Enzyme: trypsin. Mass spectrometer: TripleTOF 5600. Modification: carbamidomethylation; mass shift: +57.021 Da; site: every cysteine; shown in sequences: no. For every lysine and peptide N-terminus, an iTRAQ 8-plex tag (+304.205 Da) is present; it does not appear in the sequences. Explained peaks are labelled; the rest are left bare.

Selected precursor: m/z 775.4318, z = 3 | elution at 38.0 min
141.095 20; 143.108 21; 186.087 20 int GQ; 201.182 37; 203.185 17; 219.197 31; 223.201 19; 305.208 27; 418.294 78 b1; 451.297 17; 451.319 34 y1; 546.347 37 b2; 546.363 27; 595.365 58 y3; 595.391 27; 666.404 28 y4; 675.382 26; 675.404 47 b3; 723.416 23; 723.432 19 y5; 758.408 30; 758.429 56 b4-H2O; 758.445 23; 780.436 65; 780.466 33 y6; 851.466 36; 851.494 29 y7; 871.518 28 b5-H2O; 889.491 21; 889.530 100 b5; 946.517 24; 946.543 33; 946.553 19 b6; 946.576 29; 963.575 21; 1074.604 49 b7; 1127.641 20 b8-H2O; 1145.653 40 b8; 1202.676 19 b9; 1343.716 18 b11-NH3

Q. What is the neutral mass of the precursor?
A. 2323.274 Da = 3 × (m/z − 1.00728).

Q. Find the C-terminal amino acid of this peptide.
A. Lysine, i.e. K.

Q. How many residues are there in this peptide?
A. Number of residues: 19.

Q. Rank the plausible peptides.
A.
- LQETLGQAGASLAGGAGSK (0.99)

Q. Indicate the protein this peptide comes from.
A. Protein tyrosine phosphatase non-receptor type 23 (PTPN23, A0ABI8AR12), residues 484 to 502.

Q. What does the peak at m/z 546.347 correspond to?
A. The annotation at m/z 546.347 is b2, which stands for the first 2 residues (LQ), charge 1+.

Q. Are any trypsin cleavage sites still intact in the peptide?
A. No.